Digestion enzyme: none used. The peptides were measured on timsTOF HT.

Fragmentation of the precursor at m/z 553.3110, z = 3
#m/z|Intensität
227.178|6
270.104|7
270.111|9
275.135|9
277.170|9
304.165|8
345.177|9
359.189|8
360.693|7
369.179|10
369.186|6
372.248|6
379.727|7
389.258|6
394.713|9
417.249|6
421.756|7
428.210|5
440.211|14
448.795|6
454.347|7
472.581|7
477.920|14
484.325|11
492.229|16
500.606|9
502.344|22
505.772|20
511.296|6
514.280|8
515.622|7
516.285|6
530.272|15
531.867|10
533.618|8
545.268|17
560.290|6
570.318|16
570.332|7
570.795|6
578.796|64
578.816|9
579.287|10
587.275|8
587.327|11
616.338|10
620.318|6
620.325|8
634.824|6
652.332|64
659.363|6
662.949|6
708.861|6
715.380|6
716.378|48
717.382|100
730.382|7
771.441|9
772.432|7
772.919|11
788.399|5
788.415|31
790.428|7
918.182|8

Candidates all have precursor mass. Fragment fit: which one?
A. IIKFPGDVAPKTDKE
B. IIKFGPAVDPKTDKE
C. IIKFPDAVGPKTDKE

A; IIKFPGDVAPKTDKE. The matched b and y ions number 14 for A, 10 for B and 11 for C.

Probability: 99%
Fragment assignments:
| m/z | ion |
|---|---|
| 227.178 | b2 |
| 270.111 | int PGD |
| 345.177 | int KTD |
| 359.189 | y6(2+) |
| 369.179 | int PGDV |
| 389.258 | int IKF |
| 394.713 | y7(2+) |
| 477.920 | y13(3+) |
| 484.325 | b4-H2O |
| 492.229 | y4 |
| 502.344 | b4 |
| 511.296 | b10-NH3(2+) |
| 530.272 | y10(2+) |
| 578.796 | y11(2+) |
| 620.325 | y5 |
| 652.332 | y12(2+) |
| 716.378 | y13(2+) |
| 717.382 | y6 |
| 771.441 | b7 |
| 772.919 | y14(2+) |
| 788.415 | y7 |